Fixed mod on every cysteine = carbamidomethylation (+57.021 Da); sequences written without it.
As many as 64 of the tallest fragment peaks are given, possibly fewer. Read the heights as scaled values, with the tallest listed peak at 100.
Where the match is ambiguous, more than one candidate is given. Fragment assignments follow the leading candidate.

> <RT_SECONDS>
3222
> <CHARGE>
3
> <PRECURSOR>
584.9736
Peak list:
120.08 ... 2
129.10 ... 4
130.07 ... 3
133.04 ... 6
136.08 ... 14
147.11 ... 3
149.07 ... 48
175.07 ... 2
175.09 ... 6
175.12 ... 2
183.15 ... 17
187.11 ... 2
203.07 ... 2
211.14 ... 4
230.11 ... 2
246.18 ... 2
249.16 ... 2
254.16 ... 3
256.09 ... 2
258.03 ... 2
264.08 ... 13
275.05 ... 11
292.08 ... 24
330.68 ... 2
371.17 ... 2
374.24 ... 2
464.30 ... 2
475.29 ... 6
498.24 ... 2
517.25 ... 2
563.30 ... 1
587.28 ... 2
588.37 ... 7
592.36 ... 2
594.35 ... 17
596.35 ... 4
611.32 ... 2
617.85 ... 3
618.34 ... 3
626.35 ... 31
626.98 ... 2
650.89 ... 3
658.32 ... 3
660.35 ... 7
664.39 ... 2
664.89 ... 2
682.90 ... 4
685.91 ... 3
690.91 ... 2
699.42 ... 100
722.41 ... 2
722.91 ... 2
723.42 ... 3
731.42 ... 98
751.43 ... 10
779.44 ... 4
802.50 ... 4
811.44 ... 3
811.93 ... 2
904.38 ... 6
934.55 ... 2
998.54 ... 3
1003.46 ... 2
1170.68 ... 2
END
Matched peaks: y1 175.12 | y5 563.30 | y6 660.35 | y6 2+ 330.68 | y9 998.54 | y11 2+ 626.35 | y12 2+ 682.90 | y13 2+ 731.42 | y14 2+ 811.44 | b2 292.08 | y6-CH4SO 596.35 | y9-CH4SO 934.55 | y11-CH4SO 2+ 594.35 | y11-NH3 2+ 617.85 | y12-CH4SO 2+ 650.89 | y13-CH4SO 2+ 699.42 | y13-NH3 2+ 722.91 | y14-CH4SO 2+ 779.44 | a2 264.08 | CPI internal 371.17 | PIPR internal 464.30 | PRPLQ internal 592.36 | imm. C(cam) 133.04 | y13-NH3 2+ isotope 723.42
Proposed peptide: MCPIPRPLQPLAM(ox)GR 99%
Modified residues: oxidation on M13 | Monoisotopic mass: 1751.8997 Da | Bond coverage: 8 of 14 | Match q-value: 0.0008 | Source protein: Beta-2-glycoprotein 1 (LOC127354283, A0A8C4HII0) | Protein's organism: Dicentrarchus labrax | Order not fixed by the main ion series: P5-R6, P7-Q9, L11-G14

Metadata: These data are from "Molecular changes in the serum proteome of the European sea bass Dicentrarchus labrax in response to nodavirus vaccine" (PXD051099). Sample species: Dicentrarchus labrax. Sample conditions: material: blood serum. Digestion was done with trypsin. The mass spectrometer used for acquisition was Orbitrap Exploris 480.